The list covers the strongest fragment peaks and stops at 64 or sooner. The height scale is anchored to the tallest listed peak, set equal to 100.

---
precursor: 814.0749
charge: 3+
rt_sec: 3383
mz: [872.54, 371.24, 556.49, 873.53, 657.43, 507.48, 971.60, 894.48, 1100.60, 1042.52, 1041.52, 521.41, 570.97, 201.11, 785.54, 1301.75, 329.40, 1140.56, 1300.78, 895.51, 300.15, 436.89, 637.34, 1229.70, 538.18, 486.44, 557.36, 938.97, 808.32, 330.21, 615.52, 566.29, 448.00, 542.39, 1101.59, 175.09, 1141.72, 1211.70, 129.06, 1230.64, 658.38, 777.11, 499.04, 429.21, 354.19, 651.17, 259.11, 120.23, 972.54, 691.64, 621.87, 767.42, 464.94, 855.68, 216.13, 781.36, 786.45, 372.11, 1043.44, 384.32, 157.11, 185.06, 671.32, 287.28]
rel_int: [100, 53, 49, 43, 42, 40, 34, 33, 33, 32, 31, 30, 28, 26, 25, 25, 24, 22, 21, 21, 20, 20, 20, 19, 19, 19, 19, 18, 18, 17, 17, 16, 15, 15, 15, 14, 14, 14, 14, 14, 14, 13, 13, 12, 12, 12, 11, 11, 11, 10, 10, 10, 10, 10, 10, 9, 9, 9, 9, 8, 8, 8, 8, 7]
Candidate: LADEHAEQFVAEEVSQTGKPVR (confidence 99%)
Intensity explained: 72%
Bonds covered: 17 of 21
Neutral mass: 2439.203 Da
Ions assigned:
175.09 y1
371.24 y3
556.49 y5
657.43 y6
329.40 y6++
785.54 y7
872.54 y8
436.89 y8++
971.60 y9
486.44 y9++
1100.60 y10
1229.70 y11
615.52 y11++
1300.78 y12
651.17 y12++
185.06 b2
300.15 b3
429.21 b4
566.29 b5
637.34 b6
894.48 b8
448.00 b8++
1041.52 b9
521.41 b9++
1140.56 b10
570.97 b10++
157.11 y1-H2O or a2
1211.70 b11 or y11-H2O
808.32 precursor-H2O+++
120.23 Imm-F
372.11 y3 isotope
557.36 y5 isotope
658.38 y6 isotope
786.45 y7 isotope
873.53 y8 isotope
895.51 b8 isotope
972.54 y9 isotope
1101.59 y10 isotope
1141.72 b10 isotope
1230.64 y11 isotope

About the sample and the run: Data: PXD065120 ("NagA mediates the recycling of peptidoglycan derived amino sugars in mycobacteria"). Taxon: Mycolicibacterium smegmatis. Sample conditions: material: whole cells; medium: Middlebrook 7H9; time: mid-exponential phase (OD600 0.8); genotype: nagA deletion mutant. Peptides were produced with trypsin as the protease. Spectra from Orbitrap Fusion. MS2 resolution: low (0.5 m/z tolerance).